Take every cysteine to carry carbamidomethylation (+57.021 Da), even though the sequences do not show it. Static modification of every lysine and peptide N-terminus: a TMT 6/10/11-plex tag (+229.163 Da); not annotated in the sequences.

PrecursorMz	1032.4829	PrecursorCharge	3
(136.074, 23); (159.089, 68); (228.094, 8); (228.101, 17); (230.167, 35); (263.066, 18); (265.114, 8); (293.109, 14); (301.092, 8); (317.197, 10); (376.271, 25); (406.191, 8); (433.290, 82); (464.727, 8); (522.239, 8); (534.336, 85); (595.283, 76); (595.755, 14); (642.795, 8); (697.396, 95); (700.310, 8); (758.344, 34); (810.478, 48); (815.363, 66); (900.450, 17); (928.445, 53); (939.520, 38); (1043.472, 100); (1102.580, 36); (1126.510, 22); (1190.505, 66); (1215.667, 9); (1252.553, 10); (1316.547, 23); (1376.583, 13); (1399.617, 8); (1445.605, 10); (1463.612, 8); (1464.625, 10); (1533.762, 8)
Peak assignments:
376.271,y(1) +K
433.290,y(2) +G
534.336,y(3) +T
697.396,y(4) +Y
810.478,y(5) +L
939.520,y(6) +E
1102.580,y(7) +Y
1215.667,y(8) +L
1533.762,y(11) +GCT
317.197,b(1) +S
595.283,b(3) +YD
758.344,b(4) +Y
815.363,b(5) +G
928.445,b(6) +I
1043.472,b(7) +D
1190.505,b(8) +M[Oxidation]
1376.583,b(9) +W
1463.612,b(10) +S
1126.510,b(8)-CH4SO
1399.617,b(10)-CH4SO
1445.605,b(10)-H2O
900.450,a(6)
263.066,DM[Oxidation] internal
265.114,YT internal
293.109,YE internal
406.191,LYE internal
136.074,imm. Y
159.089,imm. W
230.167,intact tag
1464.625,b(10) iso1
Likeliest peptide: SYDYGIDM[Oxidation]WSVGCTLYELYTGK
Est. probability: 0.99
PTMs: oxidation on M8
Chemical formula: C135[13C]8H209N27[15N]2O43S2
Theoretical neutral mass: 3094.4710 Da
Precursor error: -14.2 ppm
Share of listed intensity explained: 91%
Cleavages seen: 18 of 21
Measured neutral mass: 3094.427 Da

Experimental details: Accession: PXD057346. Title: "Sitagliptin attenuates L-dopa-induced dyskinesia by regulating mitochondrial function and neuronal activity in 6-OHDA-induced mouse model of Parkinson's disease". Sample species: Mus musculus. Recorded for this sample: run type: fraction series; material: striatum; mixed conditions: vehicle + L-dopa and sitagliptin + L-dopa; fraction: fraction 09. Digestion of the proteins employed trypsin. For these measurements the instrument was Orbitrap Exploris 240 and fragmentation was done by HCD.